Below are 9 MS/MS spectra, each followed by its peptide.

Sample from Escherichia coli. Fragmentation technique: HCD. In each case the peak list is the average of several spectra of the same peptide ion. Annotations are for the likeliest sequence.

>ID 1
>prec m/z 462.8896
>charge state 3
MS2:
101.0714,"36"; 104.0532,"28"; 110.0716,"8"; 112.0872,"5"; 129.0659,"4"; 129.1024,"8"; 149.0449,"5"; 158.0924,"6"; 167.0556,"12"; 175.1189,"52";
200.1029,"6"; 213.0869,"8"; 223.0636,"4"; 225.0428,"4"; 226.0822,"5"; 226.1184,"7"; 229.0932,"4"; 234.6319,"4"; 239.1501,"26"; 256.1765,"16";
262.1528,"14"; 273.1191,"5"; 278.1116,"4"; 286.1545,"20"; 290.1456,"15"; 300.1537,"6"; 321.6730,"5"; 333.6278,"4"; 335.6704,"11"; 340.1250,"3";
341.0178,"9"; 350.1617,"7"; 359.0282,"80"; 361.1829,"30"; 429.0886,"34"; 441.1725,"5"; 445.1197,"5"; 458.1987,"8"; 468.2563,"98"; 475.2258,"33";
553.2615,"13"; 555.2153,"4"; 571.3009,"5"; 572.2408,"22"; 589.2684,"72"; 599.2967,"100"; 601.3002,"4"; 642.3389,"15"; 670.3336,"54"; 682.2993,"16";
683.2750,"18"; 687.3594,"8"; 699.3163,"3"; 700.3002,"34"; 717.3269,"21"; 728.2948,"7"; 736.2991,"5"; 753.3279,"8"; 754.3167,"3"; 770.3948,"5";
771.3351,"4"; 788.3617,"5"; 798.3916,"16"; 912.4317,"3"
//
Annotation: {"175.1189": "y1", "290.1456": "y2", "361.1829": "y3", "475.2258": "y4", "589.2684": "y5", "717.3269": "y6", "788.3617": "y7", "256.1765": "b2", "468.2563": "b4", "234.6319": "b4++", "599.2967": "b5", "300.1537": "b5++", "670.3336": "b6", "335.6704": "b6++", "798.3916": "b7", "912.4317": "b8", "158.0924": "y1-NH3", "273.1191": "y2-NH3", "458.1987": "y4-NH3", "572.2408": "y5-NH3", "699.3163": "y6-H2O", "700.3002": "y6-NH3", "350.1617": "y6-H2O++", "771.3351": "y7-NH3", "239.1501": "b2-NH3", "226.1184": "b4-NH3++", "571.3009": "a5", "642.3389": "a6", "770.3948": "a7", "200.1029": "internal AQ", "213.0869": "internal PD", "229.0932": "internal NN", "101.0714": "imm. Q", "104.0532": "imm. M", "112.0872": "imm. R-NH3"}
Suggested sequence: VRPDMAQNNADR
Probability correct: 0.99
Could also be: none
Elemental formula: C54H91N21O20S; Matched intensity: 71%; Bond coverage: 9 of 11

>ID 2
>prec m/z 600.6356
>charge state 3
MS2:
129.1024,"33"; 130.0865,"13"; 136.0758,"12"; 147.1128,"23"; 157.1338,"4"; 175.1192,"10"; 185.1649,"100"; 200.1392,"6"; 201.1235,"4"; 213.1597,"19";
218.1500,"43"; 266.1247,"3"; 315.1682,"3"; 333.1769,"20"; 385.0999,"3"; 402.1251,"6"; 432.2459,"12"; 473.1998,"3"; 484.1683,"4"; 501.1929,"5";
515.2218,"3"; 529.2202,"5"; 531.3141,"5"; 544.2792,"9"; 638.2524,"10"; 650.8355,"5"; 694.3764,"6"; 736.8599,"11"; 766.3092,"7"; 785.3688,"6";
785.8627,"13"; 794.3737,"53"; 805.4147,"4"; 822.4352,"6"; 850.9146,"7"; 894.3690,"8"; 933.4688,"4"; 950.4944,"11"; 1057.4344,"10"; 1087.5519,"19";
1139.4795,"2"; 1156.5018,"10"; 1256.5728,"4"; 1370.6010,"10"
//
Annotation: {"147.1128": "y1", "218.1500": "y2", "333.1769": "y3", "432.2459": "y4", "531.3141": "y5", "694.3764": "y6", "822.4352": "y7", "950.4944": "y8", "1087.5519": "y9", "544.2792": "y9++", "650.8355": "y11++", "736.8599": "y13++", "794.3737": "y14++", "850.9146": "y15++", "213.1597": "b2", "129.1024": "y1-H2O", "130.0865": "y1-NH3", "200.1392": "y2-H2O", "201.1235": "y2-NH3", "315.1682": "y3-H2O", "805.4147": "y7-NH3", "933.4688": "y8-NH3", "785.3688": "y14-H2O++", "785.8627": "y14-NH3++", "185.1649": "a2", "266.1247": "internal HQ", "402.1251": "internal N[+0.9840]GDN", "136.0758": "imm. Y"}
Suggested sequence: VIN[+0.9840]GDNVHQQYVVDAK
Probability correct: 0.99
Could also be: none
Elemental formula: C78H122N22O27; Matched intensity: 82%; Bond coverage: 13 of 15

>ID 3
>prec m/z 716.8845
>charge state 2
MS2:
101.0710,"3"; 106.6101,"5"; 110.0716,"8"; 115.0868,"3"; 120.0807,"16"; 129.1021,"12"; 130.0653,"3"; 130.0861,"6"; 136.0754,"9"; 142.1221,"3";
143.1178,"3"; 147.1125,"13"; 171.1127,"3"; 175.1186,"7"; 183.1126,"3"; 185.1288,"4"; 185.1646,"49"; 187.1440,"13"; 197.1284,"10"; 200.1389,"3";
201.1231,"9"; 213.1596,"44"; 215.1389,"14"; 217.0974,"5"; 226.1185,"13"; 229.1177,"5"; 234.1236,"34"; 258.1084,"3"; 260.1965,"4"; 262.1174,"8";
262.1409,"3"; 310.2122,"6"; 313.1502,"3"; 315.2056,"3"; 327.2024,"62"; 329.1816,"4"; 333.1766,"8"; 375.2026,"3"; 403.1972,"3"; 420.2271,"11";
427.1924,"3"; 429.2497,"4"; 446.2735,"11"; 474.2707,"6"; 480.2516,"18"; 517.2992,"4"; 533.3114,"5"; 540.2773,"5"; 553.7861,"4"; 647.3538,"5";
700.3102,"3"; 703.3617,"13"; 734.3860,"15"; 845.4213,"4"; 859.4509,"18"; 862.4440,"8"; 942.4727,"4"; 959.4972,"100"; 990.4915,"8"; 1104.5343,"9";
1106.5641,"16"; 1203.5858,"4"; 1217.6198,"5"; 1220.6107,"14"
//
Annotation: {"147.1125": "y1", "260.1965": "y2", "420.2271": "y3", "533.3114": "y4", "647.3538": "y5", "734.3860": "y6", "862.4440": "y7", "959.4972": "y8", "480.2516": "y8++", "1106.5641": "y9", "553.7861": "y9++", "1220.6107": "y10", "213.1596": "b2", "327.2024": "b3", "474.2707": "b4", "129.1021": "y1-H2O", "130.0861": "y1-NH3", "403.1972": "y3-NH3", "845.4213": "y7-NH3", "942.4727": "y8-NH3", "1203.5858": "y10-NH3", "185.1646": "a2", "446.2735": "a4", "226.1185": "internal PQ", "234.1236": "internal NF-CO", "262.1174": "internal NF", "313.1502": "internal PQS", "375.2026": "internal LNF", "427.1924": "internal PQSN", "540.2773": "internal PQSNL", "700.3102": "internal PQSNLC[+57.0215]", "101.0710": "imm. Q", "120.0807": "imm. F"}
Suggested sequence: VLNFPQSNLC[+57.0215]LK
Probability correct: 0.99
Could also be: none
Elemental formula: C64H105N17O18S; Matched intensity: 72%; Bond coverage: 10 of 11

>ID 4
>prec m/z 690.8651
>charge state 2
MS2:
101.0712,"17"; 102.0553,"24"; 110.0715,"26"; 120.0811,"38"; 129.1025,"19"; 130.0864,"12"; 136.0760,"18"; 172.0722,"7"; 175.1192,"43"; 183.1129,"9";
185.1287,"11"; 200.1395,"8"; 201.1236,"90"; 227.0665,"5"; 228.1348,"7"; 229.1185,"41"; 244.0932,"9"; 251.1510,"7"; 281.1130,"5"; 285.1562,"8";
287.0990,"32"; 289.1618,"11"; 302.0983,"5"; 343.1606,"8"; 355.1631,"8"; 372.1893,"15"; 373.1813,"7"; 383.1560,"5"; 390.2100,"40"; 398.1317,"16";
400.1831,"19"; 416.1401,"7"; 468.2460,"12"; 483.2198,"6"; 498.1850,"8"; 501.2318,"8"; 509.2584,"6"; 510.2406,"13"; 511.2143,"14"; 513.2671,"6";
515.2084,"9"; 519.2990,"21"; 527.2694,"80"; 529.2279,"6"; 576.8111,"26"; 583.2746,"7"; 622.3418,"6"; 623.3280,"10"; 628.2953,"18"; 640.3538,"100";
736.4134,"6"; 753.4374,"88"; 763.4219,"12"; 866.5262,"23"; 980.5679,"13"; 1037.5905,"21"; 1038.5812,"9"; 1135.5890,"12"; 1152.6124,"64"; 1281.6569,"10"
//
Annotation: {"175.1192": "y1", "289.1618": "y2", "390.2100": "y3", "527.2694": "y4", "640.3538": "y5", "753.4374": "y6", "866.5262": "y7", "980.5679": "y8", "1037.5905": "y9", "519.2990": "y9++", "1152.6124": "y10", "576.8111": "y10++", "1281.6569": "y11", "229.1185": "b2", "515.2084": "b5", "628.2953": "b6", "373.1813": "y3-NH3", "509.2584": "y4-H2O", "510.2406": "y4-NH3", "622.3418": "y5-H2O", "623.3280": "y5-NH3", "736.4134": "y6-NH3", "1135.5890": "y10-NH3", "383.1560": "b4-H2O", "498.1850": "b5-NH3", "201.1236": "a2", "172.0722": "internal GN", "200.1395": "internal NI-CO", "228.1348": "internal NI", "251.1510": "internal LH", "285.1562": "internal GNI", "287.0990": "internal N[+0.9840]GN", "302.0983": "internal EN[+0.9840]G", "400.1831": "internal N[+0.9840]GNI", "416.1401": "internal EN[+0.9840]GN", "102.0553": "imm. E", "110.0715": "imm. H", "1038.5812": "y9 M+1"}
Suggested sequence: VEN[+0.9840]GNIILHTNR
Probability correct: 0.98
Could also be: none
Elemental formula: C58H97N19O20; Matched intensity: 78%; Bond coverage: 11 of 11

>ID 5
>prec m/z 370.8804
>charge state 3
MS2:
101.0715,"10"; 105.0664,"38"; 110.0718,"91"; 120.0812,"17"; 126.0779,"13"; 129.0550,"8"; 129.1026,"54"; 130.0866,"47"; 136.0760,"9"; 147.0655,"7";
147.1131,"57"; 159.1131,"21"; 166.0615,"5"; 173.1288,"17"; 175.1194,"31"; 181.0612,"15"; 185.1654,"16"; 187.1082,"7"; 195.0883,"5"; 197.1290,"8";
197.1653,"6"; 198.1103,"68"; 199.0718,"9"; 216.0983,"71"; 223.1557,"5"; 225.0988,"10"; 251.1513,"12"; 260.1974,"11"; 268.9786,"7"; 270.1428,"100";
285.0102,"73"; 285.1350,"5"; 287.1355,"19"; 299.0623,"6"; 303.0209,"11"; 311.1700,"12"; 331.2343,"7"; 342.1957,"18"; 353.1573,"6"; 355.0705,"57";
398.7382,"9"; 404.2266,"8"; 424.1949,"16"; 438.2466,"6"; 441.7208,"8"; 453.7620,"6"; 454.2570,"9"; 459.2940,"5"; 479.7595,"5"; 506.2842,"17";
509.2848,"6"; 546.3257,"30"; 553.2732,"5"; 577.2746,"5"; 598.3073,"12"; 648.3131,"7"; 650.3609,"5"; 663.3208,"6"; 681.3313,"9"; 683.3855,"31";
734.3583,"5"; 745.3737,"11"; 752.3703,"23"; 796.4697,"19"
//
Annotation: {"147.1131": "y1", "260.1974": "y2", "331.2343": "y3", "459.2940": "y4", "546.3257": "y5", "683.3855": "y6", "342.1957": "y6++", "796.4697": "y7", "398.7382": "y7++", "506.2842": "y9++", "187.1082": "b2", "129.1026": "y1-H2O", "130.0866": "y1-NH3", "453.7620": "y8-H2O++", "454.2570": "y8-NH3++", "159.1131": "a2", "287.1355": "internal SQA", "353.1573": "internal HSQ", "424.1949": "internal HSQA", "101.0715": "imm. Q", "110.0718": "imm. H"}
Suggested sequence: VSQLHSQAIK
Probability correct: 0.99
Could also be: none
Elemental formula: C48H83N15O15; Matched intensity: 39%; Bond coverage: 9 of 9

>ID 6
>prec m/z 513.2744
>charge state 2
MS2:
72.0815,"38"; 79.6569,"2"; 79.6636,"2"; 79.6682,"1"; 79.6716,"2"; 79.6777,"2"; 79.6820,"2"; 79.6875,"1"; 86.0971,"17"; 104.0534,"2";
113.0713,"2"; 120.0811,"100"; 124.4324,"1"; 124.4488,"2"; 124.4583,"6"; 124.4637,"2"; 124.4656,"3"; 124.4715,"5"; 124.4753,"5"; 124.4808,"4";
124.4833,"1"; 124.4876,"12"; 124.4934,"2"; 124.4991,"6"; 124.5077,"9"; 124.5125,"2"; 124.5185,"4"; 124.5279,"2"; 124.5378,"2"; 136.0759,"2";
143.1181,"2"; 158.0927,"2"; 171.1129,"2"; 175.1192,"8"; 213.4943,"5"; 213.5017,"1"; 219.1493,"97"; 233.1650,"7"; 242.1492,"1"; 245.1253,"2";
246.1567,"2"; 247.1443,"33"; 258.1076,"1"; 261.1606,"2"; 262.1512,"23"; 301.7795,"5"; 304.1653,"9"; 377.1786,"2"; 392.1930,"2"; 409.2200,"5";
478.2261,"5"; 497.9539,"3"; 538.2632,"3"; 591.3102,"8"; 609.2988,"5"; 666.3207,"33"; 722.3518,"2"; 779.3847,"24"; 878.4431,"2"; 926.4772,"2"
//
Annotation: {"175.1192": "y1", "246.1567": "y2", "409.2200": "y3", "538.2632": "y4", "609.2988": "y5", "666.3207": "y6", "926.4772": "y8", "247.1443": "b2", "158.0927": "y1-NH3", "392.1930": "y3-NH3", "219.1493": "a2", "143.1181": "internal LG-CO", "171.1129": "internal LG", "233.1650": "internal FL-CO", "242.1492": "internal LGA", "258.1076": "internal GAE", "261.1606": "internal FL", "72.0815": "imm. V", "86.0971": "imm. L/I", "120.0811": "imm. F", "136.0759": "imm. Y"}
Suggested sequence: VFLGAEYAR
Probability correct: 0.99
Could also be: none
Elemental formula: C48H72N12O13; Matched intensity: 68%; Bond coverage: 8 of 8

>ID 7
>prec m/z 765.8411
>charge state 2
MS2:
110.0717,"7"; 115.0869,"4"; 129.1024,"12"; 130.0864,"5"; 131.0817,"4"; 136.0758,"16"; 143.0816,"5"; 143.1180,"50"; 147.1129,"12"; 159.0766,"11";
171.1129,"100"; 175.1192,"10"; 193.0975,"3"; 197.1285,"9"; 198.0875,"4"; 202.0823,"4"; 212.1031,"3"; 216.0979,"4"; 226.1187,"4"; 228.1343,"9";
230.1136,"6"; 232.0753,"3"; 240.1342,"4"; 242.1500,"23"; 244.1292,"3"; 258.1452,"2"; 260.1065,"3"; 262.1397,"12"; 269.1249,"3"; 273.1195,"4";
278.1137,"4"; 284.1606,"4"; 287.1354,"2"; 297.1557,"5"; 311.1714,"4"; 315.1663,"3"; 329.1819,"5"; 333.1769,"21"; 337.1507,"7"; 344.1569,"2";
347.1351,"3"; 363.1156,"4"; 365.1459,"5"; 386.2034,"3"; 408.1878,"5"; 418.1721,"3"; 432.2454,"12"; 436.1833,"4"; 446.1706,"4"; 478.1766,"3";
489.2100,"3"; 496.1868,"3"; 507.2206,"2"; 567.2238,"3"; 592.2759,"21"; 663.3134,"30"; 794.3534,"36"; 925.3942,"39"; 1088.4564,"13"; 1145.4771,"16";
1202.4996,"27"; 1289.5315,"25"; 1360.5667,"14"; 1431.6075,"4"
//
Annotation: {"147.1129": "y1", "262.1397": "y2", "333.1769": "y3", "432.2454": "y4", "592.2759": "y5", "663.3134": "y6", "794.3534": "y7", "925.3942": "y8", "1088.4564": "y9", "1145.4771": "y10", "1202.4996": "y11", "1289.5315": "y12", "1360.5667": "y13", "1431.6075": "y14", "171.1129": "b2", "242.1500": "b3", "329.1819": "b4", "386.2034": "b5", "129.1024": "y1-H2O", "130.0864": "y1-NH3", "244.1292": "y2-H2O", "315.1663": "y3-H2O", "311.1714": "b4-H2O", "143.1180": "a2", "115.0869": "internal AA-CO", "131.0817": "internal AS-CO", "143.0816": "internal AA", "159.0766": "internal AS", "198.0875": "internal ASG-H2O", "202.0823": "internal SGG", "212.1031": "internal AAS-H2O", "216.0979": "internal ASG", "230.1136": "internal AAS", "232.0753": "internal AC[+57.0215]", "260.1065": "internal C[+57.0215]V", "273.1195": "internal ASGG", "278.1137": "internal GGY", "287.1354": "internal AASG", "363.1156": "internal MAC[+57.0215]", "365.1459": "internal SGGY", "446.1706": "internal C[+57.0215]VAD", "136.0758": "imm. Y"}
Suggested sequence: VAASGGYMMAC[+57.0215]VADK
Probability correct: 0.99
Could also be: none
Elemental formula: C63H103N17O21S3; Matched intensity: 86%; Bond coverage: 14 of 14

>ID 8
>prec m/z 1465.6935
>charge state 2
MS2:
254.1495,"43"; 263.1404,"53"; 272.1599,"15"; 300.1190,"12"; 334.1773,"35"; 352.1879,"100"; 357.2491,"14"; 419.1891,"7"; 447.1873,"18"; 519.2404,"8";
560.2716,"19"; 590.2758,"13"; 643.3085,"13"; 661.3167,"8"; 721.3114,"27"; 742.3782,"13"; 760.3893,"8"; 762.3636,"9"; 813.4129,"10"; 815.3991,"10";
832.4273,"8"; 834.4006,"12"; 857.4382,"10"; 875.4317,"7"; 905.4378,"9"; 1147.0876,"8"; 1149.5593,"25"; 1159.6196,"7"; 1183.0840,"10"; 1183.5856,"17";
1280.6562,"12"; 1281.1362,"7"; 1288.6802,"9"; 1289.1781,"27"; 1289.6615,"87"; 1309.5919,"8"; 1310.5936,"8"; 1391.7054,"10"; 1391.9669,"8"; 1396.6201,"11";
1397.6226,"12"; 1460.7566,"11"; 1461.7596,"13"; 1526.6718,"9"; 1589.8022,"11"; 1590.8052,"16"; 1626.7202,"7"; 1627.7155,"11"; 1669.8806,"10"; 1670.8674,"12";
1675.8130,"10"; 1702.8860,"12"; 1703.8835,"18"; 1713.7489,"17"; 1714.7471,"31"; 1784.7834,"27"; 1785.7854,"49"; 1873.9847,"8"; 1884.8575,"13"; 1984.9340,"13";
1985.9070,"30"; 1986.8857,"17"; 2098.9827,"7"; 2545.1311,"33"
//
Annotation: {"519.2404": "y4", "590.2758": "y5", "721.3114": "y6", "834.4006": "y7", "905.4378": "y8", "1149.5593": "y10", "1309.5919": "y11", "1396.6201": "y12", "1626.7202": "y14", "1713.7489": "y15", "1784.7834": "y16", "272.1599": "b3", "254.1495": "b3-H2O", "1310.5936": "y11 M+1", "1397.6226": "y12 M+1", "1627.7155": "y14 M+1", "1714.7471": "y15 M+1", "1785.7854": "y16 M+1"}
Suggested sequence: VTAIP[+15.9949]SDFVTVASTESC[+57.0215]PFAIMANEEK
Probability correct: 0.99
Could also be: none
Elemental formula: C127H200N30O45S2; Matched intensity: 29%; Bond coverage: 12 of 26

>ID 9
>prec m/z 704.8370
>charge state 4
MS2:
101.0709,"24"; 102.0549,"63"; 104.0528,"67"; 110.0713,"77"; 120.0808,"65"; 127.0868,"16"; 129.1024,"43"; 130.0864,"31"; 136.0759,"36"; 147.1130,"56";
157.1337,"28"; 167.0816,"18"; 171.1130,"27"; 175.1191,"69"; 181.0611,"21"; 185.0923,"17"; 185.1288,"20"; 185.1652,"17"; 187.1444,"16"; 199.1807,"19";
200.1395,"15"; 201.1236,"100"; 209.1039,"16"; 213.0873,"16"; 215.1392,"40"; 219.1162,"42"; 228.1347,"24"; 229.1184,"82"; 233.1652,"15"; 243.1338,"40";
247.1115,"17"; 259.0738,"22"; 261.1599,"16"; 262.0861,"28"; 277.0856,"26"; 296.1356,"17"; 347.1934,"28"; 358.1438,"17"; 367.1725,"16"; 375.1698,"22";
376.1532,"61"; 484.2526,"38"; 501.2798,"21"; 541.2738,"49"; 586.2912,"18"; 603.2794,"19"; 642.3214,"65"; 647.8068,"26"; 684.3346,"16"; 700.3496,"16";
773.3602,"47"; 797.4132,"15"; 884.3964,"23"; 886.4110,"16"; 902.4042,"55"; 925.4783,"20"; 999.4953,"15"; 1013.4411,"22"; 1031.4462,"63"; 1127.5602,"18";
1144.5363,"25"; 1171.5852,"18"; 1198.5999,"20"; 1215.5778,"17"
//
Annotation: {"147.1130": "y1", "347.1934": "y3", "484.2526": "y4", "541.2738": "y5", "642.3214": "y6", "773.3602": "y7", "902.4042": "y8", "1031.4462": "y9", "1144.5363": "y10", "1215.5778": "y11", "647.8068": "y23++++", "229.1184": "b2", "376.1532": "b3", "603.2794": "b5", "700.3496": "b12++", "129.1024": "y1-H2O", "130.0864": "y1-NH3", "884.3964": "y8-H2O", "1013.4411": "y9-H2O", "358.1438": "b3-H2O", "201.1236": "a2", "157.1337": "internal AL-CO", "185.1288": "internal AL", "200.1395": "internal VQ-CO", "209.1039": "internal HA", "215.1392": "internal LE-CO", "219.1162": "internal M[+15.9949]V-CO", "228.1347": "internal VQ", "243.1338": "internal LE", "247.1115": "internal M[+15.9949]V", "259.0738": "internal EM[+15.9949]-H2O", "277.0856": "internal EM[+15.9949]", "296.1356": "internal TGH", "367.1725": "internal TGHA", "375.1698": "internal M[+15.9949]VQ", "101.0709": "imm. Q", "102.0549": "imm. E", "104.0528": "imm. M", "110.0713": "imm. H"}
Suggested sequence: VEM[+15.9949]VQIVRPEDSMAALEEMTGHAEK
Probability correct: 0.99
Could also be: none
Elemental formula: C117H194N32O42S3; Matched intensity: 72%; Bond coverage: 14 of 24